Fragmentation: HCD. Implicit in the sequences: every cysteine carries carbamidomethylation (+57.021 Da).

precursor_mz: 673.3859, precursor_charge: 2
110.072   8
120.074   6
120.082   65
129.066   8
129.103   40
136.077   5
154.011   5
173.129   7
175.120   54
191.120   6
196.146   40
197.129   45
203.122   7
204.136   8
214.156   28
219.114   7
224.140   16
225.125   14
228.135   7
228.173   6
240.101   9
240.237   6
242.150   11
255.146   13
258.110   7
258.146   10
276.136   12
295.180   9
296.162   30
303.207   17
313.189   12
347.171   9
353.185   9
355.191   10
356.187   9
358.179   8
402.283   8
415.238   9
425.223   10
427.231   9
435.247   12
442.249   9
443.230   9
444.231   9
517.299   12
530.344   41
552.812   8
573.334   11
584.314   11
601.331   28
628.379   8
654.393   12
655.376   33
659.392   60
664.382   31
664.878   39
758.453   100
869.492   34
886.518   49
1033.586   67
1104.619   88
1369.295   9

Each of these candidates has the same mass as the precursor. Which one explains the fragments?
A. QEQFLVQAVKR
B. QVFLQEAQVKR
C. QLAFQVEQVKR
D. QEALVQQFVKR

Best fit: C

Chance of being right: 0.99
Ions assigned:
175.12: y1+
402.28: y3+
530.34: y4+
659.39: y5+
758.45: y6+
886.52: y7+
1033.59: y8+
517.30: y8++
1104.62: y9+
552.81: y9++
242.15: b2+
313.19: b3+
869.49: y7-NH3+
435.25: y7-NH3++
224.14: b2-H2O+
225.13: b2-NH3+
295.18: b3-H2O+
296.16: b3-NH3+
442.25: b4-H2O+
443.23: b4-NH3+
214.16: a2+
664.38: prec-H2O++
664.88: prec-NH3++
191.12: internal AF-CO
219.11: internal AF
228.14: internal QV
228.17: internal VK
240.10: internal EQ-H2O
258.11: internal EQ
276.14: internal FQ
347.17: internal AFQ
120.08: F immonium